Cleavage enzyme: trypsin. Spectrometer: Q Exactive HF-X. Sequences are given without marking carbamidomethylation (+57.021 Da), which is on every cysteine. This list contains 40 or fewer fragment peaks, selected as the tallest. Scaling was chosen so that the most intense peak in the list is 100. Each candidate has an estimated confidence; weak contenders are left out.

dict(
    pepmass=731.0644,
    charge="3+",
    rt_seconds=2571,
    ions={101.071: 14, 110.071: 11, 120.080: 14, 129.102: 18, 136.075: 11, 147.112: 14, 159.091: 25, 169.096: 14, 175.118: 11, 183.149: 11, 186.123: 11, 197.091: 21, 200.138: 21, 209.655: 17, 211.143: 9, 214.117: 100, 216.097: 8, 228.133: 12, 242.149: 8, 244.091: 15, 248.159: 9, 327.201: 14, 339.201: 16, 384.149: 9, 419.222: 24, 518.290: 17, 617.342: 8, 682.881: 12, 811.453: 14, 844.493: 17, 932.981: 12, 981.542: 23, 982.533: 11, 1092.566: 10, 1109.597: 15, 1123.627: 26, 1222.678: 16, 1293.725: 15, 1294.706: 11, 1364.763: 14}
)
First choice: VNINEGTVAAIQHINVVGNTK
Match confidence: 99%
Modified residues: none; Precursor mass error: -2.0 ppm; Observed mass: 2190.171 Da
Peak assignments:
- 101.071: immonium Q
- 110.071: immonium H
- 129.102: y1-H2O
- 147.112: y1
- 186.123: a2
- 197.091: b2-NH3
- 200.138: internal NI-CO
- 214.117: b2
- 216.097: internal NT
- 228.133: internal NI
- 242.149: internal IQ
- 244.091: internal NE
- 248.159: y2
- 327.201: b3
- 419.222: y4
- 518.290: y5
- 682.881: y13++
- 811.453: y16++
- 844.493: y8
- 932.981: y18++
- 981.542: y9
- 1092.566: y10-NH3
- 1109.597: y10
- 1222.678: y11
- 1293.725: y12
- 1364.763: y13